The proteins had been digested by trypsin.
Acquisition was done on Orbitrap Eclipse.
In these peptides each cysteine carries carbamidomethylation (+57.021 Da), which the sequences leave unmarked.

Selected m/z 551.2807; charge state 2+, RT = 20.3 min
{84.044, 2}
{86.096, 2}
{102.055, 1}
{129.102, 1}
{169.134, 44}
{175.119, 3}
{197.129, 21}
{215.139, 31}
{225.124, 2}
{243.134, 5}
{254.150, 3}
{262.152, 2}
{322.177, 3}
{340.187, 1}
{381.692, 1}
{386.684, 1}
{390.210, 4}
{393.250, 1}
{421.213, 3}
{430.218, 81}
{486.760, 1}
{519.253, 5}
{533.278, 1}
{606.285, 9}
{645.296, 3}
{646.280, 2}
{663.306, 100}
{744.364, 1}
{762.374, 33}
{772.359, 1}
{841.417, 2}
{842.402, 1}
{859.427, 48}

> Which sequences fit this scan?
ELPVGSEQSR, 0.99

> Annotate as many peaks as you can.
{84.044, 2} [imm(E-18)]
{86.096, 2} [imm(L/I)]
{102.055, 1} [a1]
{129.102, 1} [unassigned]
{169.134, 44} [int(PV-28)]
{175.119, 3} [y1]
{197.129, 21} [int(PV)]
{215.139, 31} [a2]
{225.124, 2} [b2-18]
{243.134, 5} [b2]
{254.150, 3} [int(PVG)]
{262.152, 2} [y2]
{322.177, 3} [b3-18]
{340.187, 1} [b3]
{381.692, 1} [y7(2+)]
{386.684, 1} [unassigned]
{390.210, 4} [y3]
{393.250, 1} [unassigned]
{421.213, 3} [y8-18(2+)]
{430.218, 81} [y8(2+)]
{486.760, 1} [y9(2+)]
{519.253, 5} [y4]
{533.278, 1} [unassigned]
{606.285, 9} [y5]
{645.296, 3} [y6-18]
{646.280, 2} [y6-17]
{663.306, 100} [y6]
{744.364, 1} [y7-18]
{762.374, 33} [y7]
{772.359, 1} [unassigned]
{841.417, 2} [y8-18]
{842.402, 1} [y8-17]
{859.427, 48} [y8]

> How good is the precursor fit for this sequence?
The calculated m/z is 551.2804, so the error is +0.6 ppm.

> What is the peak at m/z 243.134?
Identity of m/z 243.134: b2 - the first 2 residues (EL), charge 1+.